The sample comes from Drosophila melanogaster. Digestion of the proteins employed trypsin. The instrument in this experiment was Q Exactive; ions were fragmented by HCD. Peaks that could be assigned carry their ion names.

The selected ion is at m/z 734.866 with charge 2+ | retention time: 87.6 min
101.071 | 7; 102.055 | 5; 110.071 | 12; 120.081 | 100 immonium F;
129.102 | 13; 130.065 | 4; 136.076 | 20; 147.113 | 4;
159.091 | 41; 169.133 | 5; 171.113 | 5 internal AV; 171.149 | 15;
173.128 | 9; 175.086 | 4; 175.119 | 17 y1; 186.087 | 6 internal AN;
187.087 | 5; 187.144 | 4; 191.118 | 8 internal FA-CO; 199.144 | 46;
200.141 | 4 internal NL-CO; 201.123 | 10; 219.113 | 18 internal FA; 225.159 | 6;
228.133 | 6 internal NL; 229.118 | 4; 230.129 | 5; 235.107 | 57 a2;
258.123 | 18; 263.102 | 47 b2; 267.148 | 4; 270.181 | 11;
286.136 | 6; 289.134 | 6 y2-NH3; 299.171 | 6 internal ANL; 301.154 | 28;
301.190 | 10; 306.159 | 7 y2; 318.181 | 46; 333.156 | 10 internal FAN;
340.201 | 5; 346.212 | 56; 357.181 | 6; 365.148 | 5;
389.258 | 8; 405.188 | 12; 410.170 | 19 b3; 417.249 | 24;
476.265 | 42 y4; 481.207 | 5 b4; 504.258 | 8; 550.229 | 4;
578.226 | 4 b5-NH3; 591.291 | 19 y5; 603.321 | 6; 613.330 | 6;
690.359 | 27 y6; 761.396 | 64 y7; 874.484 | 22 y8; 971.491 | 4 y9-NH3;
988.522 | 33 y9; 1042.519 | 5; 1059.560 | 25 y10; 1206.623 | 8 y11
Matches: {"DFFANLAVDAVMR": "99%"}
Molecular formula: C66H101N17O19S | Calculated monoisotopic mass: 1467.7180 Da | Backbone bonds with an ion: 10 of 12 | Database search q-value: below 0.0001 | Source protein: T-complex protein 1 subunit beta (CCT2, Q9W392) | Position in protein: 177-189 | Neutral mass: 1467.717 Da